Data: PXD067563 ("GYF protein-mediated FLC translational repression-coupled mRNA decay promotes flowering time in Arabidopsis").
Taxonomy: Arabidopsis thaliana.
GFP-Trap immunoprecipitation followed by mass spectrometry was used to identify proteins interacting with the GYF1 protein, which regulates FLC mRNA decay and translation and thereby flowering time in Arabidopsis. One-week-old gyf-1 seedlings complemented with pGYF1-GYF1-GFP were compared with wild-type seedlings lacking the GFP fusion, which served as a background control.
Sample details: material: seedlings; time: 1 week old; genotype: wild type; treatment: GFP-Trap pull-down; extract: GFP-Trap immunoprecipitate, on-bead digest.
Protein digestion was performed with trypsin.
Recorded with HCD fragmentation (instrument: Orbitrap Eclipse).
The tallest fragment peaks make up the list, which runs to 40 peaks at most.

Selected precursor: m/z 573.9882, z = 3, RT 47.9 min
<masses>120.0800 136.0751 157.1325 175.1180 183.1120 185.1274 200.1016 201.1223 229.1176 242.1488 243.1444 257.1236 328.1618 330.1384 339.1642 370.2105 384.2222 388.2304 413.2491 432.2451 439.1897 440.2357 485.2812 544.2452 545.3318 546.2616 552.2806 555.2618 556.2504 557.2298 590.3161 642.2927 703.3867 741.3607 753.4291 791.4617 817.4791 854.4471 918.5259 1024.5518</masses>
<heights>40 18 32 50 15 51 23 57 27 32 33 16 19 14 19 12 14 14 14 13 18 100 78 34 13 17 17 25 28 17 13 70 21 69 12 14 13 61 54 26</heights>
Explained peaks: 175.12 is y1 +R, 440.24 is y4 +HGA, 555.26 is y5 +N(+0.98), 642.29 is y6 +S, 741.36 is y7 +V, 854.45 is y8 +I, 1024.55 is y10 +GI, 185.13 is b2 +IA, 753.43 is b9, 157.13 is a2, 200.10 is internal QA, 242.15 is internal IQ, 257.12 is internal QAG, 328.16 is internal QAGA, 370.21 is internal IQAG, 384.22 is internal AIQA, 439.19 is internal VSN(+0.98)H
Peptide: IAIQAGAAGIIVSN(+0.98)HGAR
ID confidence: near certain, 99%
Mods: deamidation on N14
Mass error: +0.0 ppm
Bond coverage: 9 of 17
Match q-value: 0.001
Order taken from the database: I1-A2, I3-A8, H15-A17